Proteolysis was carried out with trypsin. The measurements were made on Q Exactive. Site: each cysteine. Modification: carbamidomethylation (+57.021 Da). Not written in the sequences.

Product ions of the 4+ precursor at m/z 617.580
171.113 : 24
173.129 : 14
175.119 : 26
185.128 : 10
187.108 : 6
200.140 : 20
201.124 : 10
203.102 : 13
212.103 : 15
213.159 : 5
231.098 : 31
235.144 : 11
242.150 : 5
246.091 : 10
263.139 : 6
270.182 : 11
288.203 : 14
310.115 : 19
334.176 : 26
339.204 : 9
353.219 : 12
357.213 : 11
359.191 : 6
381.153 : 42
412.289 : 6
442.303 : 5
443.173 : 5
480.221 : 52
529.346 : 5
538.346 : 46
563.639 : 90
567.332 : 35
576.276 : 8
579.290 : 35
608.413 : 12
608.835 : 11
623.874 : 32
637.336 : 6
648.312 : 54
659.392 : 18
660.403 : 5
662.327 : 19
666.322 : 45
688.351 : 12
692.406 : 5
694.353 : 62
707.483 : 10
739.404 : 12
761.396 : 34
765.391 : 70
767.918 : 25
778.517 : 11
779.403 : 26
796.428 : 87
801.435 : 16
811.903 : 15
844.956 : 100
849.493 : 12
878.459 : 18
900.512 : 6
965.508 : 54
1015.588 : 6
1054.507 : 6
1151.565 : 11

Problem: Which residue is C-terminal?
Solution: Residue: arginine (R).

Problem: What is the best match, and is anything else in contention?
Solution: DGHAVVSLPGGCAIGARPVDLHLR
Reliability: firm

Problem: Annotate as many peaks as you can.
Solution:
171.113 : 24 [internal AV]
173.129 : 14 [internal SL-CO]
175.119 : 26 [y1]
185.128 : 10 [internal AI]
187.108 : 6 [internal VS]
200.140 : 20 [n/a]
201.124 : 10 [internal SL]
203.102 : 13 [n/a]
212.103 : 15 [internal PGG]
213.159 : 5 [n/a]
231.098 : 31 [n/a]
235.144 : 11 [n/a]
242.150 : 5 [internal AIG]
246.091 : 10 [n/a]
263.139 : 6 [n/a]
270.182 : 11 [internal AVV]
288.203 : 14 [y2]
310.115 : 19 [b3]
334.176 : 26 [n/a]
339.204 : 9 [n/a]
353.219 : 12 [n/a]
357.213 : 11 [internal AVVS]
359.191 : 6 [n/a]
381.153 : 42 [b4]
412.289 : 6 [n/a]
442.303 : 5 [n/a]
443.173 : 5 [internal PGGCA]
480.221 : 52 [b5]
529.346 : 5 [n/a]
538.346 : 46 [y4]
563.639 : 90 [y16+++]
567.332 : 35 [y10++]
576.276 : 8 [n/a]
579.290 : 35 [b6]
608.413 : 12 [n/a]
608.835 : 11 [n/a]
623.874 : 32 [y11++]
637.336 : 6 [n/a]
648.312 : 54 [b7-H2O]
659.392 : 18 [y12++]
660.403 : 5 [n/a]
662.327 : 19 [n/a]
666.322 : 45 [b7]
688.351 : 12 [n/a]
692.406 : 5 [n/a]
694.353 : 62 [n/a]
707.483 : 10 [n/a]
739.404 : 12 [y13++]
761.396 : 34 [b8-H2O]
765.391 : 70 [n/a]
767.918 : 25 [y14++]
778.517 : 11 [n/a]
779.403 : 26 [b8]
796.428 : 87 [y15++]
801.435 : 16 [n/a]
811.903 : 15 [n/a]
844.956 : 100 [y16++]
849.493 : 12 [y7]
878.459 : 18 [n/a]
900.512 : 6 [n/a]
965.508 : 54 [n/a]
1015.588 : 6 [n/a]
1054.507 : 6 [n/a]
1151.565 : 11 [n/a]

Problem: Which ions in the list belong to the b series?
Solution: b3, b4, b5, b6, b7 and b8.

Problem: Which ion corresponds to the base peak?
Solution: m/z: 844.956 | Ion: y16++ | Description: the last 16 residues (PGGCAIGARPVDLHLR), charge 2+